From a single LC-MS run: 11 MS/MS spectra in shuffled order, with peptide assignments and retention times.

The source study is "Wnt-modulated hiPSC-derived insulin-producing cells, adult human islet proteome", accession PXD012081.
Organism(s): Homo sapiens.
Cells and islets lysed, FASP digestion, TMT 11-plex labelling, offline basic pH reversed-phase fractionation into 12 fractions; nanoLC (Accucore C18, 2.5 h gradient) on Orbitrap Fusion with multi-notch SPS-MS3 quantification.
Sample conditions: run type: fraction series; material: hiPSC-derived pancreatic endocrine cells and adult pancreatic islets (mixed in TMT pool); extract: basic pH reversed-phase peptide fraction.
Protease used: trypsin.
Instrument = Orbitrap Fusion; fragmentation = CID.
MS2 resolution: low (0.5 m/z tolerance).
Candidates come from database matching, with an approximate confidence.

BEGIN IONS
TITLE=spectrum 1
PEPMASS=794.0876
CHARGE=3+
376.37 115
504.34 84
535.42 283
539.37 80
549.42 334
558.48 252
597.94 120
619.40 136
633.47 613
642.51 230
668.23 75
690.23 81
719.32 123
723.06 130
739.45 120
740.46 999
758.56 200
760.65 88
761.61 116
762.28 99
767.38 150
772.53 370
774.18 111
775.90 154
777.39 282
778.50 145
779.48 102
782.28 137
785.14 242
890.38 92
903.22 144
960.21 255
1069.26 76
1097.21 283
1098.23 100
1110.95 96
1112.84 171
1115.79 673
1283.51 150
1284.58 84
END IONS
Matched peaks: 504.34 = y2+, 549.42 = b8++, 597.94 = b9++, 633.47 = b10++, 642.51 = y9++, 690.23 = y3+, 739.45 = y11++, 774.18 = b5+, 777.39 = y4+, 778.50 = y4+ isotope, 890.38 = y5+, 903.22 = b6+, 960.21 = b7+, 1069.26 = a8+, 1097.21 = b8+, 1098.23 = b8+ isotope, 1115.79 = y7+, 1283.51 = y9+, 1284.58 = y9+ isotope
Best match: [+229.1629]-LEC[+57.0215]AAEGHPAPQISWQK[+229.1629]
Probability correct: 0.99
Retention time: 84.5 min

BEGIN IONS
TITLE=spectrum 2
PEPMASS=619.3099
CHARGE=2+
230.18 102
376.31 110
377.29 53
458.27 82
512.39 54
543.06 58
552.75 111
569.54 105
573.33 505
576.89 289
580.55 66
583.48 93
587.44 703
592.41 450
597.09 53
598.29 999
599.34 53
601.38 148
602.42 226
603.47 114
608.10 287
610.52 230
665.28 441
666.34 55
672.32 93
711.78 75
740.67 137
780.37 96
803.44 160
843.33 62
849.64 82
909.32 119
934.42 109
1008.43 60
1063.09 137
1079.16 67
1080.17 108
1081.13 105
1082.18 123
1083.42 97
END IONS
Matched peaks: 458.27 = b2+, 573.33 = b3+, 610.52 = p-H2O++, 665.28 = y5+, 666.34 = y5+ isotope, 672.32 = b4+, 780.37 = y6+, 803.44 = b5+, 909.32 = y7+, 934.42 = b6+
Best match: [+229.1629]-VEDVMMER
Probability correct: 0.99
Retention time: 41.3 min

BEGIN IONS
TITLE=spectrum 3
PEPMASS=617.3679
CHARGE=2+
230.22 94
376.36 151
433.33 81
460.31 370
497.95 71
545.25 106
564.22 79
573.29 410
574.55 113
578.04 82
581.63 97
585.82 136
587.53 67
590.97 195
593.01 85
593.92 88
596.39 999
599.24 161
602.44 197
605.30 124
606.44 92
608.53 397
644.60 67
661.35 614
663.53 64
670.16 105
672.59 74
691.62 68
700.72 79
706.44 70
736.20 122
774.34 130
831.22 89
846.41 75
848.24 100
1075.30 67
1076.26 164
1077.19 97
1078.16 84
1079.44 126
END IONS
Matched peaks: 376.36 = y1+, 433.33 = y2+, 460.31 = b2+, 545.25 = a3+, 564.22 = y3+, 573.29 = b3+, 608.53 = p-H2O++, 661.35 = y4+, 670.16 = b4+, 774.34 = y5+
Best match: [+229.1629]-TEIPMGK[+229.1629]
Probability correct: 0.99
Retention time: 42.2 min

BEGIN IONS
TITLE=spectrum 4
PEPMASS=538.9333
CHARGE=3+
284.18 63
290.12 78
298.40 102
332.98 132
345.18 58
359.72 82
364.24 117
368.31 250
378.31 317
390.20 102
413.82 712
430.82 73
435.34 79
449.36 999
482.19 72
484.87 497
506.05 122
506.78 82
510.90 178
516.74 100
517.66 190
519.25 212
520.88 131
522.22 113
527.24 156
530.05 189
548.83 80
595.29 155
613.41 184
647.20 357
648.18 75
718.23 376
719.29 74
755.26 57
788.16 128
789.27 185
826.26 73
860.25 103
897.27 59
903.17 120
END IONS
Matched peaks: 298.40 = b3++, 359.72 = y6++, 378.31 = b4++, 390.20 = y3+, 413.82 = b5++, 430.82 = y8++, 449.36 = b6++, 482.19 = b2+, 484.87 = b7++, 510.90 = y9++, 519.25 = y4+, 548.83 = b8++, 595.29 = b3+, 613.41 = b9++, 647.20 = y5+, 648.18 = y5+ isotope, 718.23 = y6+, 719.29 = y6+ isotope, 755.26 = b4+, 789.27 = y7+, 826.26 = b5+, 860.25 = y8+, 897.27 = b6+
Best match: [+229.1629]-HDLC[+57.0215]AAAQENTR
Probability correct: 0.99
Retention time: 12.8 min

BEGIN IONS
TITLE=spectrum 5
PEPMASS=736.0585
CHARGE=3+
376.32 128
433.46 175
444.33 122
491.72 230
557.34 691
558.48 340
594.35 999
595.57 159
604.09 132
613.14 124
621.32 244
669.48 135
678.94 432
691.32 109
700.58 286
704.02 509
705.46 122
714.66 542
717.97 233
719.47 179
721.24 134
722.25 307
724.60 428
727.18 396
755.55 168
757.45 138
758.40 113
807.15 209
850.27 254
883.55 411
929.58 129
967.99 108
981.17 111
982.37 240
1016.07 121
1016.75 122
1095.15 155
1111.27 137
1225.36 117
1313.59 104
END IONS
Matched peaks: 444.33 = b2+, 491.72 = y8++ or b7++, 557.34 = b3+, 558.48 = b3+ isotope, 594.35 = y5+, 613.14 = y10++ or b9++, 678.94 = b10++, 722.25 = y6+, 755.55 = b5+, 807.15 = b12++, 850.27 = y7+, 883.55 = b6+, 929.58 = y16-H2O++, 981.17 = y8+, 982.37 = b7+, 1016.75 = b16++
Best match: [+229.1629]-TILPTQVENMQQPNAHR
Probability correct: 0.99
Retention time: 56.9 min

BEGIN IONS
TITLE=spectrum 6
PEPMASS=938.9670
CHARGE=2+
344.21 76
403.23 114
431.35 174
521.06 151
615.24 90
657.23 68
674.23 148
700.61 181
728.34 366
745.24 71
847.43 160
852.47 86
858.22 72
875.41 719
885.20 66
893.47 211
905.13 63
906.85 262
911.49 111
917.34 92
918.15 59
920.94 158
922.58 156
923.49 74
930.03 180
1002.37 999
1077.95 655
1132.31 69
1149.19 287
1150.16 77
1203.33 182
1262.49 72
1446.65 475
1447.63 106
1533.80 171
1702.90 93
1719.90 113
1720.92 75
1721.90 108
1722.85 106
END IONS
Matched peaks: 344.21 = b1+, 403.23 = a2+, 431.35 = b2+, 615.24 = b4+, 657.23 = y5-NH3+, 674.23 = y5+, 728.34 = b5+, 745.24 = y6+, 847.43 = a6+, 858.22 = b6-NH3+, 875.41 = b6+, 905.13 = y7+, 930.03 = p-H2O++, 1002.37 = y8+, 1149.19 = y9+, 1150.16 = y9+ isotope, 1203.33 = b9+, 1262.49 = y10+, 1446.65 = y12+, 1447.63 = y12+ isotope, 1533.80 = y13+, 1702.90 = b13+
Best match: [+229.1629]-NSPSLFPC[+57.0215]APLC[+57.0215]ER
Probability correct: 0.99
Retention time: 97.7 min

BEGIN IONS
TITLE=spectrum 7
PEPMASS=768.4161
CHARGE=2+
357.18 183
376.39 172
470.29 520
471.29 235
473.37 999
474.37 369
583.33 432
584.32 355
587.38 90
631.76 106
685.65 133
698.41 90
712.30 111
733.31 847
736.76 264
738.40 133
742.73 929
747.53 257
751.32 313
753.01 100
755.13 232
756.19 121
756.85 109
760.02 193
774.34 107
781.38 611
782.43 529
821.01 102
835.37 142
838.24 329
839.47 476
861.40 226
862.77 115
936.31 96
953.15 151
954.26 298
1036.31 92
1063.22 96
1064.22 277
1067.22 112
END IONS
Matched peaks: 357.18 = b3+, 376.39 = y1+, 470.29 = b4+, 473.37 = y2+, 474.37 = y2+ isotope, 583.33 = b5+, 587.38 = y3+, 698.41 = b6+, 738.40 = b7-NH3+, 781.38 = y5+, 835.37 = b8-NH3+, 838.24 = y6+
Best match: [+42.0106]-AENLLDGPPNPK[+229.1629]
Probability correct: 0.99
Retention time: 94.9 min

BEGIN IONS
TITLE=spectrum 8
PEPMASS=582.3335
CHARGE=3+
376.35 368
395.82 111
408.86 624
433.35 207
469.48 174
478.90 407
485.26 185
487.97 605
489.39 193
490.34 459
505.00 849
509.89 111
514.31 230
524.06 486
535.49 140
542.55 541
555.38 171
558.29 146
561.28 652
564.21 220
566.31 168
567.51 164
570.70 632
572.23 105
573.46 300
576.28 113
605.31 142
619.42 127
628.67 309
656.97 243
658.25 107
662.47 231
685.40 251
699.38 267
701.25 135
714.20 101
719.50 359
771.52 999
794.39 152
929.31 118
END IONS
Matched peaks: 376.35 = y1+, 408.86 = b5++, 489.39 = y2+, 524.06 = b7++, 572.23 = b8++, 628.67 = b9++, 685.40 = b10++, 699.38 = y4+, 701.25 = b4+
Best match: [+229.1629]-REEGDTEPLLK[+229.1629]
Probability correct: 0.99
Retention time: 32.9 min

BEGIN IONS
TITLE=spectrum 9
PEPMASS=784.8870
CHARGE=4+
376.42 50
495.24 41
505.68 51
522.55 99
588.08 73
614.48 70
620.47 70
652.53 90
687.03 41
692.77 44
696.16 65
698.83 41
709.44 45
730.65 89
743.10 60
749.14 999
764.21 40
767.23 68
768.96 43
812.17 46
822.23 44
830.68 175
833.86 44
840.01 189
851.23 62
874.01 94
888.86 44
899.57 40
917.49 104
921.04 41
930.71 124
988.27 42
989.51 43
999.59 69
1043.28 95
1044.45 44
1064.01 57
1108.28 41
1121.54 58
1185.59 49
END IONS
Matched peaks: 376.42 = y1+, 522.55 = b7++, 620.47 = y3+, 652.53 = b9++, 687.03 = b10-H2O++, 696.16 = b10++, 730.65 = b11-H2O++ or y14-H2O+++, 749.14 = y8++, 812.17 = b12-H2O++, 830.68 = y9++, 874.01 = y10++, 917.49 = y11++, 930.71 = b6+, 999.59 = b13++
Best match: [+229.1629]-LQQDSEIMESSYK[+229.1629]EDQM[+15.9949]DEK[+229.1629]
Probability correct: 0.99
Retention time: 71.6 min

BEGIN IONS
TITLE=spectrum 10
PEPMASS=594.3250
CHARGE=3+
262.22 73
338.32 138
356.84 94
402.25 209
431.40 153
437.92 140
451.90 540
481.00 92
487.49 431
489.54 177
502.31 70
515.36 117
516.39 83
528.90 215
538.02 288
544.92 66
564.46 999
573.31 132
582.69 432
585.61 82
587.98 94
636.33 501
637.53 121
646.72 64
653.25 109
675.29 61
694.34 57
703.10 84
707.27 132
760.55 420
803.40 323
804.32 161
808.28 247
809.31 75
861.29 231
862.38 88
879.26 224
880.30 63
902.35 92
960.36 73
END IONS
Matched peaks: 262.22 = y2+, 338.32 = b4++, 431.40 = y8-H2O++, 451.90 = b6++, 487.49 = b7++, 515.36 = b3+, 528.90 = b8-H2O++, 538.02 = b8++, 544.92 = y10-H2O++, 564.46 = b9-H2O++, 573.31 = b9++, 636.33 = y5+, 637.53 = y5+ isotope, 646.72 = b10++, 675.29 = b4+, 707.27 = y6+, 760.55 = b12++, 803.40 = b5+, 804.32 = b5+ isotope, 808.28 = y7+, 809.31 = y7+ isotope, 879.26 = y8+, 880.30 = y8+ isotope, 902.35 = b6+, 960.36 = y9-H2O+
Best match: [+229.1629]-LTAC[+57.0215]QVATAFNLSR
Probability correct: 0.99
Retention time: 124.5 min

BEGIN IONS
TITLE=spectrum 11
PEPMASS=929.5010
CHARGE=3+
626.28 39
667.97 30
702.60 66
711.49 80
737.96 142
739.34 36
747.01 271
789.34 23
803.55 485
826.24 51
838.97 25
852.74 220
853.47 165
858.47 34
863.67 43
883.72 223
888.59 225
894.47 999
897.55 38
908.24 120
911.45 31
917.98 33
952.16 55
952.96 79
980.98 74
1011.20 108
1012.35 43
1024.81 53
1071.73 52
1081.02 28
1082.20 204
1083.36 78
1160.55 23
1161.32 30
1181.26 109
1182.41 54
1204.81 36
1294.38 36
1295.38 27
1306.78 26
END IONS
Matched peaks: 626.28 = y5+, 711.49 = b9++, 737.96 = b10-H2O++, 739.34 = y6+, 747.01 = b10++, 803.55 = b11++, 826.24 = y7+, 852.74 = b12++, 888.59 = b13++, 980.98 = b15++, 1011.20 = y9+, 1012.35 = y9+ isotope, 1081.02 = b17++, 1082.20 = y10+, 1083.36 = y10+ isotope, 1160.55 = b6+, 1181.26 = y11+, 1182.41 = y11+ isotope, 1204.81 = b19++, 1294.38 = y12+, 1295.38 = y12+ isotope
Best match: [+229.1629]-K[+229.1629]FEPLSSSSALVAQGSLC[+57.0215]SGFR
Probability correct: 0.99
Retention time: 139.3 min